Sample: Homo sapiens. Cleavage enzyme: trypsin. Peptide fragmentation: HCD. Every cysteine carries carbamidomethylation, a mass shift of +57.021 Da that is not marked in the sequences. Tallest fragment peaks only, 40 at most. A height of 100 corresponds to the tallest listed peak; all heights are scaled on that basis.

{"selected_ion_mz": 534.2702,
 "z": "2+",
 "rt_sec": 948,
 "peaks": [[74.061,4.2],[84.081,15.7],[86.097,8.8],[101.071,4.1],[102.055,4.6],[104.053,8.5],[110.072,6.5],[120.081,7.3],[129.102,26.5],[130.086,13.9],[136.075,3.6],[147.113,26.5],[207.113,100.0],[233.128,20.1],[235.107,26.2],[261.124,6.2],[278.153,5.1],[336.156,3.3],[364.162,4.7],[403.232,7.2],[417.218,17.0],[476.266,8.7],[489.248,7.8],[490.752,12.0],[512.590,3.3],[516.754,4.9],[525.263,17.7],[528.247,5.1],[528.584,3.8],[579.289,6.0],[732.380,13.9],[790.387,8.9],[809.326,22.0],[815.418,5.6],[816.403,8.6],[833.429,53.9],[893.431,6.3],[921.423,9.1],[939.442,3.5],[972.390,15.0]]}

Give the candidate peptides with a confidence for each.
- SFTSRPNMK, 0.99

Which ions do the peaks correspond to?
207.113 [a2], 833.429 [y7], 129.102 [y1-H2O], 147.113 [y1], 235.107 [b2], 525.263 [parent-H2O++], 417.218 [y7++], 84.081 [imm K-NH3], 130.086 [y1-NH3], 732.380 [y6], 490.752 [y8++], 921.423 [b8], 790.387 [b7], 816.403 [y7-NH3], 104.053 [imm M], 489.248 [y4], 120.081 [imm F], 893.431 [a8], 261.124 [y2-NH3], 579.289 [b5], 815.418 [y7-H2O], 278.153 [y2], 74.061 [imm T], 336.156 [b3]

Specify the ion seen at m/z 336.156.
That peak, m/z 336.156, is b3: the first 3 residues (SFT), charge 1+.